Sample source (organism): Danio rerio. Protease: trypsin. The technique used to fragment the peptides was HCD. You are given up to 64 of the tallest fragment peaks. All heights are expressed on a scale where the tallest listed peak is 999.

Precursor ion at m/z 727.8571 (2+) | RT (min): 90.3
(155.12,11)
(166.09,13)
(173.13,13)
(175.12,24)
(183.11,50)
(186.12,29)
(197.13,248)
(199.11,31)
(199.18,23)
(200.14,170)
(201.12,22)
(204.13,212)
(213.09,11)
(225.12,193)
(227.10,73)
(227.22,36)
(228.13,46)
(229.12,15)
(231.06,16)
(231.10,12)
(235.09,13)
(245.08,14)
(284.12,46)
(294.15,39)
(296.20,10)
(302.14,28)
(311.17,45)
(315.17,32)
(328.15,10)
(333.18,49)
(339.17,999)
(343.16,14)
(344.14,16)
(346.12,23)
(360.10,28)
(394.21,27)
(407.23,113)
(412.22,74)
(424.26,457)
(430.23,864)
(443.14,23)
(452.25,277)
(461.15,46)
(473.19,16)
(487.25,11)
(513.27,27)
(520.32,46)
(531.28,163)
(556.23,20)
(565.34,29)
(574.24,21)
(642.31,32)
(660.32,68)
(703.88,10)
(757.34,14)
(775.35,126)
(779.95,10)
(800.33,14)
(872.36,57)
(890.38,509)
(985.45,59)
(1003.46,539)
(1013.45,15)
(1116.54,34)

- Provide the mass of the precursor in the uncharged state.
  In daltons, 1453.700, from (m/z − 1.00728) × 2.

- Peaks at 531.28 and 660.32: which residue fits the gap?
  The distance between the peaks is 129.04, which fits the residue mass of glutamate (E), 129.04.

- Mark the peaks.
  m/z 339.17: b3
m/z 430.23: y4
m/z 1003.46: y9
m/z 890.38: y8
m/z 424.26: a4
m/z 452.25: b4
m/z 197.13: a2
m/z 204.13: y2
m/z 225.12: b2
m/z 200.14: IN-CO internal
m/z 531.28: y5
m/z 775.35: y7
m/z 412.22: y4-H2O
m/z 227.10: PE internal
m/z 660.32: y6
m/z 985.45: y9-H2O
m/z 872.36: y8-H2O
m/z 333.18: y3
m/z 228.13: IN internal
m/z 284.12: PEG internal
m/z 461.15: DDET internal
m/z 311.17: a3
m/z 1116.54: y10
m/z 642.31: y6-H2O
m/z 315.17: y3-H2O
m/z 199.11: TP internal
m/z 186.12: y2-H2O
m/z 565.34: b5
m/z 360.10: DDE internal
m/z 513.27: y5-H2O
m/z 346.12: DET internal
m/z 201.12: ID-CO internal
m/z 473.19: IDDE internal
m/z 231.06: DD internal
m/z 344.14: IDD internal
m/z 229.12: ID internal
m/z 757.34: y7-H2O
m/z 245.08: DE internal
m/z 231.10: ET internal
m/z 213.09: ET-H2O internal
m/z 328.15: ETP internal

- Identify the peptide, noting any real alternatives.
  1. [-17.0265]-QINIIDDETPEGK - very high